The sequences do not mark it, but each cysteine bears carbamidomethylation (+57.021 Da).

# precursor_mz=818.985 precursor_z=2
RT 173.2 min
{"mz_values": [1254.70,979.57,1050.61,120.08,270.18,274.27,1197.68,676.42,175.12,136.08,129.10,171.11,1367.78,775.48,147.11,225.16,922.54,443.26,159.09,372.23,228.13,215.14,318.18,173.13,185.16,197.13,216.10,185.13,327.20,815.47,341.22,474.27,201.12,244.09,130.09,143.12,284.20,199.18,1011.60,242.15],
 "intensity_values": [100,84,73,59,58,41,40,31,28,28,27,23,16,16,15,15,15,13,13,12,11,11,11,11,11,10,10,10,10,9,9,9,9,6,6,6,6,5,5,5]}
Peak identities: y1 +R = 175.12 | y6 = 676.42 | y7 +V = 775.48 | y8 +F = 922.54 | y9 +G = 979.57 | y10 +A = 1050.61 | y11 +F = 1197.68 | y12 +G = 1254.70 | y13 +I = 1367.78 | b2 +LG = 171.11 | b3 +V = 270.18 | a2 = 143.12 | GLL internal = 284.20 | IGF internal = 318.18 | GVIG internal = 327.20 | imm F = 120.08
Interpretation: LGVIGFAGFVGLLFAR (99%)
Theoretical neutral mass: 1635.9501 Da
Cleavages seen: 10 of 15
Protein match: MICOS complex subunit Mic26 (Apoo, Q9DCZ4)
Taxon: Mus musculus
Neutral mass: 1635.955 Da
Residues whose order the peaks leave open: L1-G2, G11-A15

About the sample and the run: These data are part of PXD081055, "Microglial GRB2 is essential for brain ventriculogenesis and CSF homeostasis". The sample material stems from Mus musculus. Experimental condition: material: whole brain; genotype: wild type (Grb2 fl/fl control). Digested with trypsin. The peptide ions were fragmented by HCD; the mass spectrometer was Q Exactive Plus.